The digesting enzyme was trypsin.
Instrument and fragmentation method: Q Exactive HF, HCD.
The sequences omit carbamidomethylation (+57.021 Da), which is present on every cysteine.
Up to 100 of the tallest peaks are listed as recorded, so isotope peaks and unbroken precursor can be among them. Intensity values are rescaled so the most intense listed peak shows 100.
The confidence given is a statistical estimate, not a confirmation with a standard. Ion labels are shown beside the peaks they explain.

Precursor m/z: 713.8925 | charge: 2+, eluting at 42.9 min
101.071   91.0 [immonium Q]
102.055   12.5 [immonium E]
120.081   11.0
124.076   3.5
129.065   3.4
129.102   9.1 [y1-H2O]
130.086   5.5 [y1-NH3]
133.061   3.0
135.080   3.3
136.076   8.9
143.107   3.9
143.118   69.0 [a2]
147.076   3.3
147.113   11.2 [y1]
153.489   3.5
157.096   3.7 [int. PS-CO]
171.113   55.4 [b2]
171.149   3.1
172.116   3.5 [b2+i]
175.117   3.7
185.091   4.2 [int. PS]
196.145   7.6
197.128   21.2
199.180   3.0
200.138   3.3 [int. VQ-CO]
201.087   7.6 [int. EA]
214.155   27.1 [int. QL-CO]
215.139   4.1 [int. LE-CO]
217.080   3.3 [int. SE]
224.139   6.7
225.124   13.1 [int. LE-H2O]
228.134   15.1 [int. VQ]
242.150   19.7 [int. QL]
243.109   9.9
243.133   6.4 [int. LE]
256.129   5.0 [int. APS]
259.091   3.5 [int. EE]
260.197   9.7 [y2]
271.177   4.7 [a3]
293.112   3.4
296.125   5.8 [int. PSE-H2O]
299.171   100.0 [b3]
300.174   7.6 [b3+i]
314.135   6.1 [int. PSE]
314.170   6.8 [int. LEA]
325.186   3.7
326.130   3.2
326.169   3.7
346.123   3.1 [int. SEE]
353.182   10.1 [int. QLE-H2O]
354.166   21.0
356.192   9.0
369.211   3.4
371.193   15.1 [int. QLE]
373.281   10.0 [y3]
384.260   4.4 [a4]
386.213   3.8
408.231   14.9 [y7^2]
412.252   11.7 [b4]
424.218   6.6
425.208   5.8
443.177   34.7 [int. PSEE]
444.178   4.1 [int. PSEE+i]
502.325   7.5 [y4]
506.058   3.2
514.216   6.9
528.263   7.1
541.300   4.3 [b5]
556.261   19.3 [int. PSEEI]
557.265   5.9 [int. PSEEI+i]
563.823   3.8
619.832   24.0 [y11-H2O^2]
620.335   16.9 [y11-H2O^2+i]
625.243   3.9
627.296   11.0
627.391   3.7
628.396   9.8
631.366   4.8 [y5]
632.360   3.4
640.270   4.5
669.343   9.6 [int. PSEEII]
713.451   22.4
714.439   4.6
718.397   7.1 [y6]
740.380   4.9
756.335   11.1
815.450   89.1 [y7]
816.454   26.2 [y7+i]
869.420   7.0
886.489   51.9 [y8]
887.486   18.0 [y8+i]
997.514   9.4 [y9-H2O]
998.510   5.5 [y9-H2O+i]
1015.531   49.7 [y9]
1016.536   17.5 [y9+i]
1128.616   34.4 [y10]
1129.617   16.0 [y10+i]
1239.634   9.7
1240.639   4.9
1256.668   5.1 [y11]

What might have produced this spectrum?
AVQLEAPSEEIIK
Probability correct: 99%
Runners-up: -

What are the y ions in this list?
y1, y2, y3, y4, y5, y6, y7, y8, y9, y10 and y11.

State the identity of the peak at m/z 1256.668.
For m/z 1256.668, the assignment is y11: the last 11 residues (QLEAPSEEIIK), charge 1+.

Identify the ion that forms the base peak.
At m/z 299.171 the ion is b3, which denotes the first 3 residues (AVQ), charge 1+.

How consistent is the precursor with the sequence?
Computed m/z 713.8930, giving -0.7 ppm error.